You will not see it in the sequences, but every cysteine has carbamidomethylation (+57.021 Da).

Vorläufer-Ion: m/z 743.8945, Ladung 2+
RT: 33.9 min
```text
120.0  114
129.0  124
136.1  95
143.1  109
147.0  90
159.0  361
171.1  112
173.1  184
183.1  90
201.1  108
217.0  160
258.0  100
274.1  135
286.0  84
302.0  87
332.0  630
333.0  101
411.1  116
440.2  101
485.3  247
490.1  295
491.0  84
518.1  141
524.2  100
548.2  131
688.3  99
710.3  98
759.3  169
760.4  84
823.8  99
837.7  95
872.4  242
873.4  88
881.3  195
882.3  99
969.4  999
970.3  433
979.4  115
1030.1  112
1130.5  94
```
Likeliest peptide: TDDWPLAEIVSIK, very strong
Molecular formula: C68H107N15O22
Theoretical neutral mass: 1485.7715 Da
Precursor error: +2.0 ppm
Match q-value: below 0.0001
Labelled peaks: 129.0: y1-H2O, 147.0: y1, 159.0: W immonium, 217.0: b2, 332.0: b3, 485.3: y9 2+, 490.1: a4, 518.1: b4, 688.3: y6, 710.3: b6-H2O, 759.3: y7, 760.4: y7 M+1, 872.4: y8, 873.4: y8 M+1, 969.4: y9, 970.3: y9 M+1

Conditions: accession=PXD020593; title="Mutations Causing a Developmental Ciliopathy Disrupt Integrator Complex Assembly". Organisms in this study: Drosophila melanogaster and Homo sapiens. Sample conditions: strain: S2. Digestion enzyme: trypsin. Mass spectrometer: Orbitrap Fusion. Fragments were measured at unit resolution, so match them within 0.5 m/z.